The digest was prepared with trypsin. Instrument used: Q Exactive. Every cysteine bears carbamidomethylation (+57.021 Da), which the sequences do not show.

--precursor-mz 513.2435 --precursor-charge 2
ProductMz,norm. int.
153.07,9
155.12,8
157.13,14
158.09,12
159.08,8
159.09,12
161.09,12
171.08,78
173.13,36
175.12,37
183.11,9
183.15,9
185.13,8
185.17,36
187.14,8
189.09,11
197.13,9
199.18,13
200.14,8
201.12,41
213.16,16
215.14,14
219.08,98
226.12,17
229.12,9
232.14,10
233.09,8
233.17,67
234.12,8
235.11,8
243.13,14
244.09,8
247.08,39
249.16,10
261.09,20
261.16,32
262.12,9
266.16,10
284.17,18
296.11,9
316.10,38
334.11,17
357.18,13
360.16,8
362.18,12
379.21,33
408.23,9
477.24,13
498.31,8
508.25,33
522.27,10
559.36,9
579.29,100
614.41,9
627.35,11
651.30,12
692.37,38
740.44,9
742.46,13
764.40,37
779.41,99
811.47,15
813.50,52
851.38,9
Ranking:
1. DMSLAEFGR 0.99
Monoisotopic mass: 1024.4648 Da
Backbone bonds with an ion: 7 of 8
Stretches of unproven order: D1-M2
Annotation: 157.13 -> int LA-CO, 158.09 -> y1-NH3, 173.13 -> int SL-CO, 175.12 -> y1, 183.11 -> int SL-H2O, 185.13 -> int LA, 201.12 -> int SL, 219.08 -> a2, 232.14 -> y2, 247.08 -> b2, 316.10 -> b3-H2O, 334.11 -> b3, 362.18 -> y3-NH3, 379.21 -> y3, 508.25 -> y4, 579.29 -> y5, 692.37 -> y6, 779.41 -> y7